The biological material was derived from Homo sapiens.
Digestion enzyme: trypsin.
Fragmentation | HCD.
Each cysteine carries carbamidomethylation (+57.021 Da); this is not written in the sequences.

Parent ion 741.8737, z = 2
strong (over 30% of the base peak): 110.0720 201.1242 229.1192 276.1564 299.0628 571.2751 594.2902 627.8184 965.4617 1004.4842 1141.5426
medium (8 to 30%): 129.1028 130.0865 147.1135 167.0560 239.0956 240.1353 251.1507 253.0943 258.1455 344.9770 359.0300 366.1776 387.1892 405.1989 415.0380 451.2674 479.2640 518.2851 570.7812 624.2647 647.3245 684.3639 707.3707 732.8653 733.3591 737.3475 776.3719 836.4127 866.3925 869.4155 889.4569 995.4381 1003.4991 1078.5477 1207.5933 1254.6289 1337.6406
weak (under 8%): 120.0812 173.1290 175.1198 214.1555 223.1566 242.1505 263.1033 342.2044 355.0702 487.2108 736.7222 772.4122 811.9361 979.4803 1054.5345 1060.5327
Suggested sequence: DILHDLEEIQ[Deamidated]EK (very strong, 99%)
Modifications: deamidation on Q10
Monoisotopic mass: 1481.7250 Da
Precursor error: +5.3 ppm
From protein: E3 ubiquitin-protein ligase RNF135 (RNF135, Q8IUD6)
Residues: 199-210
Taxon: Homo sapiens
What each peak is:
| m/z | ion |
|---|---|
| 110.07 | immonium H |
| 129.10 | y1-H2O+ |
| 130.09 | y1-NH3+ |
| 147.11 | y1+ |
| 201.12 | a2+ |
| 223.16 | internal-LH-CO |
| 229.12 | b2+ |
| 251.15 | internal-LH |
| 253.09 | internal-HD |
| 258.15 | y2-H2O+ |
| 276.16 | y2+ |
| 342.20 | b3+ |
| 366.18 | internal-LHD |
| 387.19 | y3-H2O+ |
| 405.20 | y3+ |
| 451.27 | a4+ |
| 479.26 | b4+ |
| 518.29 | y4+ |
| 571.28 | y9++ |
| 594.29 | b5+ |
| 627.82 | y10++ |
| 647.32 | y5+ |
| 684.36 | y11++ |
| 707.37 | b6+ |
| 732.87 | precursor-H2O++ |
| 733.36 | precursor-NH3++ |
| 776.37 | y6+ |
| 836.41 | b7+ |
| 889.46 | y7+ |
| 965.46 | b8+ |
| 1004.48 | y8+ |
| 1060.53 | b9-H2O+ |
| 1078.55 | b9+ |
| 1141.54 | y9+ |
| 1207.59 | b10+ |
| 1254.63 | y10+ |